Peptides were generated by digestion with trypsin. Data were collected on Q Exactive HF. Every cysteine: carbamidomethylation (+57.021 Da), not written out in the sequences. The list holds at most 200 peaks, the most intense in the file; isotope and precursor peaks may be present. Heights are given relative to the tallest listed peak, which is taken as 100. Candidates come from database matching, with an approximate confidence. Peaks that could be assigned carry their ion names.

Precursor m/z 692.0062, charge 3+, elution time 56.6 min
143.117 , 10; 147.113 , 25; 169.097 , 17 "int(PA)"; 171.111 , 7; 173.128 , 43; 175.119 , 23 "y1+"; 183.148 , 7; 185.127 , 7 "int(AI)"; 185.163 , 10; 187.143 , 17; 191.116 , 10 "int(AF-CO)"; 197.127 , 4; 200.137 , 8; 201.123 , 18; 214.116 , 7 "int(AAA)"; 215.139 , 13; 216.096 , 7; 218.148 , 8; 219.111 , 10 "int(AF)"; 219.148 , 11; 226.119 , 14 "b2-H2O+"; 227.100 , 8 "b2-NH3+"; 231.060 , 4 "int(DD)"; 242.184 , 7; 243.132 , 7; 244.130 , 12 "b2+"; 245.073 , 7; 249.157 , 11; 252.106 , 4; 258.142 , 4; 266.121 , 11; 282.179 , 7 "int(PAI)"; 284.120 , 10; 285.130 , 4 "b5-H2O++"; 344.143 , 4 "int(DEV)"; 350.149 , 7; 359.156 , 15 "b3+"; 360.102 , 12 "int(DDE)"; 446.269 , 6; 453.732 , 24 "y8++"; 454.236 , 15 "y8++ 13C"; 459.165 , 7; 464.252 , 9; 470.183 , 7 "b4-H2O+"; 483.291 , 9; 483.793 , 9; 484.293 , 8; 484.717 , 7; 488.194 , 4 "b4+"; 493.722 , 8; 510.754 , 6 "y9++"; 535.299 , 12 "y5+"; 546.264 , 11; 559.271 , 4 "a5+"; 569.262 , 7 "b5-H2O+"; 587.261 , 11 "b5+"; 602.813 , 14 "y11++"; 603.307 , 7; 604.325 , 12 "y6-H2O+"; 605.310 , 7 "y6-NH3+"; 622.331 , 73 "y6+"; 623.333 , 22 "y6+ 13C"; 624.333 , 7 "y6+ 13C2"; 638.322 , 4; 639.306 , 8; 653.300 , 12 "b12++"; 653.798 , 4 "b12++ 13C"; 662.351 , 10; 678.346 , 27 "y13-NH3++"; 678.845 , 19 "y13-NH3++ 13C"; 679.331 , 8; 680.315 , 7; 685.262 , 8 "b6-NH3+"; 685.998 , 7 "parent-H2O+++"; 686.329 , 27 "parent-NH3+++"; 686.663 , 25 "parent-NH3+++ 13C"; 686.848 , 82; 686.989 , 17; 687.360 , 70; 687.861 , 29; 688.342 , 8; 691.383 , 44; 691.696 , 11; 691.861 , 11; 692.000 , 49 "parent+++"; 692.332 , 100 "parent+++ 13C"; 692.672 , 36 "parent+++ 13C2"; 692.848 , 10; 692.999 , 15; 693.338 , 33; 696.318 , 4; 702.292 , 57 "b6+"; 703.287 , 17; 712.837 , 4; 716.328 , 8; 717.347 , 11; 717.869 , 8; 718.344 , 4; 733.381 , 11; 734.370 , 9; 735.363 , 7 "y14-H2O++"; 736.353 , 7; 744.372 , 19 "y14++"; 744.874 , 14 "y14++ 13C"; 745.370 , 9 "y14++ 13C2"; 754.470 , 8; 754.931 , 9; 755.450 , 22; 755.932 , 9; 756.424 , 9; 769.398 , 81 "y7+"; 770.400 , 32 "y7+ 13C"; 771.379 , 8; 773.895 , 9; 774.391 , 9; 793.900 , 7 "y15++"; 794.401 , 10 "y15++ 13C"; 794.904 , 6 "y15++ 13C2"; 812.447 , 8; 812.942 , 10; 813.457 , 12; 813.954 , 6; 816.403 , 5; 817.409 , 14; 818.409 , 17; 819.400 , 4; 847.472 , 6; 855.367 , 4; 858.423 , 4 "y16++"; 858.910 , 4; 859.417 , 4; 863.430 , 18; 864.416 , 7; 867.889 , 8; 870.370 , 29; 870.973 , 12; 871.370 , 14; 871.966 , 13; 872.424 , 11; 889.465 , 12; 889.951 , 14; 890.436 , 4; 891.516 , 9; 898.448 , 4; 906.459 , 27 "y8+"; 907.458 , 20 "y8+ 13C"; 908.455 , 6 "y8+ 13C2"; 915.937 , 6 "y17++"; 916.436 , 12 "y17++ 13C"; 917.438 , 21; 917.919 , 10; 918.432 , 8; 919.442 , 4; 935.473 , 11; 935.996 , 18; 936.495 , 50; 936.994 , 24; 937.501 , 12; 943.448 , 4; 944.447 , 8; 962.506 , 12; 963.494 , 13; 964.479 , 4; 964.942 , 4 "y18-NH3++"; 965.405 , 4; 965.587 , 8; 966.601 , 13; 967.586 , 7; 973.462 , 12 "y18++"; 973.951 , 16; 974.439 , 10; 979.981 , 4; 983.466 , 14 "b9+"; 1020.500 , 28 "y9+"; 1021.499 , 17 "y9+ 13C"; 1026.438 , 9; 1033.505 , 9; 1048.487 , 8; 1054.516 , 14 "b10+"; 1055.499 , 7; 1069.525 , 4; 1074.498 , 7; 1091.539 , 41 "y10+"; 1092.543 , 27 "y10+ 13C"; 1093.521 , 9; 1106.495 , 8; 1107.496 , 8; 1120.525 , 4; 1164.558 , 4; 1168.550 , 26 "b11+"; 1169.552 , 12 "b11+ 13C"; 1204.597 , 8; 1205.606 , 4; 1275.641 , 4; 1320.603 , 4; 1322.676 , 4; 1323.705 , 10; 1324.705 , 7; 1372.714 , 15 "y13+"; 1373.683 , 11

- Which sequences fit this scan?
  KDDEVDPAIANHFSAAAFR [99%]